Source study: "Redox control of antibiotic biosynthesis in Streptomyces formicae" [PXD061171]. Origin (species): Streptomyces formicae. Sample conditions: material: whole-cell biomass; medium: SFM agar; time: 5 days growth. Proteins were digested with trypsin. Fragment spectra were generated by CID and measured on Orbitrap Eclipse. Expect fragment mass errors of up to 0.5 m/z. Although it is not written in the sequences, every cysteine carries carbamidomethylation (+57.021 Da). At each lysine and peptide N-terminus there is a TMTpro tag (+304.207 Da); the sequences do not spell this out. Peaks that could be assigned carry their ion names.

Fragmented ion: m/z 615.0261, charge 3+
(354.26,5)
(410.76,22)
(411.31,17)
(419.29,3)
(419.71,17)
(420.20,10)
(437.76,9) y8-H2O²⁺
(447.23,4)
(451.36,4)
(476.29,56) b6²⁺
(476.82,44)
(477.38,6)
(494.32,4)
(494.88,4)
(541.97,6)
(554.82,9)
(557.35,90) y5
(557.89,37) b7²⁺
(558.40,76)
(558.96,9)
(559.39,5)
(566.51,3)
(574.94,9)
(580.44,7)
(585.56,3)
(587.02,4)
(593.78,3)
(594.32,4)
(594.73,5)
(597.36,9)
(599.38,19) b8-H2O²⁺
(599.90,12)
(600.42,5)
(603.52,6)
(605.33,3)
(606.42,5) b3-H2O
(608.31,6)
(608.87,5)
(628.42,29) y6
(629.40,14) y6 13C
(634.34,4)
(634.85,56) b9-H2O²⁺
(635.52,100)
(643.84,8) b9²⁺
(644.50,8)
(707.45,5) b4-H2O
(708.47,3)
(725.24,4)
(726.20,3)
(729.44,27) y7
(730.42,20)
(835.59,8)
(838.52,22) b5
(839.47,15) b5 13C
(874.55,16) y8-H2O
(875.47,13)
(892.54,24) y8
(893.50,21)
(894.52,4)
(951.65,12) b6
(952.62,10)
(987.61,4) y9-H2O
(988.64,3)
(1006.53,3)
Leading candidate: YGVTILYTAPTAIR
Probability: 0.90
Other contenders: none
PTMs: only the fixed ones
Explained intensity: 46%
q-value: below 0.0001
Precursor neutral mass: 1842.056 Da